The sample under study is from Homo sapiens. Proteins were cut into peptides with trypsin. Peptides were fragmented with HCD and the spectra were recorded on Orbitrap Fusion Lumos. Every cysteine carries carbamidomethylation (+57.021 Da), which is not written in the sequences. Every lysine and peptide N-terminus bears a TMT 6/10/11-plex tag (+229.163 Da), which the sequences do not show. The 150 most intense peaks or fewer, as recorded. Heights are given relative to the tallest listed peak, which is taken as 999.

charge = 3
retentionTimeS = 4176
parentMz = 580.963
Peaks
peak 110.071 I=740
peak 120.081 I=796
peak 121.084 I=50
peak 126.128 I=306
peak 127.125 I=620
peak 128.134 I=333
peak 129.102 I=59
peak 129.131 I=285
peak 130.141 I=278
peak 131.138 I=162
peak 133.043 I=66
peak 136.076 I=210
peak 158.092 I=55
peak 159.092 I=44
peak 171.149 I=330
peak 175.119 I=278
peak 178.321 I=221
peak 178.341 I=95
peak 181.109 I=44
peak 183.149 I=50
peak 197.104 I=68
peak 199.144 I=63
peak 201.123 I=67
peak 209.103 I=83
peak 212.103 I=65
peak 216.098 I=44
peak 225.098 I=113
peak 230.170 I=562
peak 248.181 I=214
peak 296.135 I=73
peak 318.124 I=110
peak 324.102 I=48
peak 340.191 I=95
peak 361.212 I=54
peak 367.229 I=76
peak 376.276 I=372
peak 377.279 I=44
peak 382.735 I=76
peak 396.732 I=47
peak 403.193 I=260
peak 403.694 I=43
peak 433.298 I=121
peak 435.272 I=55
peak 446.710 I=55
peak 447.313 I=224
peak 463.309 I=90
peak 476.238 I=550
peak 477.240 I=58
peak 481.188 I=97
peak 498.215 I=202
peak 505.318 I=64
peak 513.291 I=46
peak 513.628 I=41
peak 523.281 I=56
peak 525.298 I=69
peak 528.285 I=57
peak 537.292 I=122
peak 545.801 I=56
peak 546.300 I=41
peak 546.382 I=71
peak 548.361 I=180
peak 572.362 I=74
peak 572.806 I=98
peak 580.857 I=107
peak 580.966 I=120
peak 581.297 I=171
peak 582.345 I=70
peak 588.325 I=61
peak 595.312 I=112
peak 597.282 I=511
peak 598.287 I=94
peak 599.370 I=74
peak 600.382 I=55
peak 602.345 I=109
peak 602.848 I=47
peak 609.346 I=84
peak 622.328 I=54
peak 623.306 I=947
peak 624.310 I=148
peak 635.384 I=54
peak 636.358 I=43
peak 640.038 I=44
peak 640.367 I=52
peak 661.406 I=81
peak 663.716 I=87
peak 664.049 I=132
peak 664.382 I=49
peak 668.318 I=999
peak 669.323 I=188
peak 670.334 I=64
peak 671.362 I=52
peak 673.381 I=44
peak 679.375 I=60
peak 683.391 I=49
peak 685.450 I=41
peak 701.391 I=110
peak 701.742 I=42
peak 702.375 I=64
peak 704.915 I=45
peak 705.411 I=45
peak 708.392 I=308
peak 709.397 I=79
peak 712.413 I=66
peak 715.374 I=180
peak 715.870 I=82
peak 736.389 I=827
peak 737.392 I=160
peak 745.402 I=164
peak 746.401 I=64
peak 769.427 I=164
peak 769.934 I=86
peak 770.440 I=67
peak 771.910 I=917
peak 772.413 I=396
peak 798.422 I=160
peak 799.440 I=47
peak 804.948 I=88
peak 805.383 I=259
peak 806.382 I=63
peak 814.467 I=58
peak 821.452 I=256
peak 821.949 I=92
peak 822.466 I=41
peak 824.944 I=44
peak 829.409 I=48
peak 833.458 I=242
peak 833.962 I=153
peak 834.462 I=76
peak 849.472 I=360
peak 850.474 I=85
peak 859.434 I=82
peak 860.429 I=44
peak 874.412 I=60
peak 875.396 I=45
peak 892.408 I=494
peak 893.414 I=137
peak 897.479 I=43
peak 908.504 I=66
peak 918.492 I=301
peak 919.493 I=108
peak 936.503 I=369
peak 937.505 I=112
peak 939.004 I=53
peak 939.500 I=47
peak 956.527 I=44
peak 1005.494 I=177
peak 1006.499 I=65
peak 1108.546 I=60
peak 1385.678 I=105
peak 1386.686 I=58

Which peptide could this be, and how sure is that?
* MDFILSHAVYCR [very strong, 99%]

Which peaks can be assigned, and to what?
668.318 (y5), 623.306 (b3), 736.389 (b4), 120.081 (Imm-F), 110.071 (Imm-H), 127.125 (tag reporter), 230.170 (intact tag), 476.238 (b2), 597.282 (y4), 892.408 (y7), 936.503 (b6), 849.472 (b5), 128.134 (tag reporter), 708.392 (a4), 126.128 (tag reporter), 918.492 (b6-H2O), 129.131 (tag reporter), 175.119 (y1), 130.141 (tag reporter), 403.193 (y6^2+), 805.383 (y6), 136.076 (Imm-Y), 498.215 (y3), 669.323 (y5 M+1), 1005.494 (y8), 581.297 (parent^3+ M+1), 131.138 (tag reporter), 737.392 (b4 M+1), 624.310 (b3 M+1), 893.414 (y7 M+1), 537.292 (b7^2+), 580.966 (parent^3+), 225.098 (internal SH), 595.312 (a3), 937.505 (b6 M+1), 318.124 (y2-NH3), 919.493 (b6-H2O M+1), 572.806 (b8^2+), 481.188 (y3-NH3), 598.287 (y4 M+1), 850.474 (b5 M+1), 209.103 (internal HA), 709.397 (a4 M+1), 296.135 (internal SHA), 197.104 (internal SH-CO), 201.123 (internal LS), 133.043 (Imm-C(cam)), 1006.499 (y8 M+1), 806.382 (y6 M+1), 874.412 (y7-H2O), 477.240 (b2 M+1), 528.285 (b7-H2O^2+), 446.710 (y7^2+), 158.092 (y1-NH3), 361.212 (b1), 121.084 (Imm-F M+1), 324.102 (internal YC), 875.396 (y7-NH3), 181.109 (internal HA-CO), 403.694 (y6^2+ M+1)

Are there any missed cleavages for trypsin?
No, none.

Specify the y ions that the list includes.
y1, y3, y4, y5, y6, y7 and y8.

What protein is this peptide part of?
UDP-glucose:glycoprotein glucosyltransferase 1 (UGGT1, Q9NYU2), residues 870 to 881.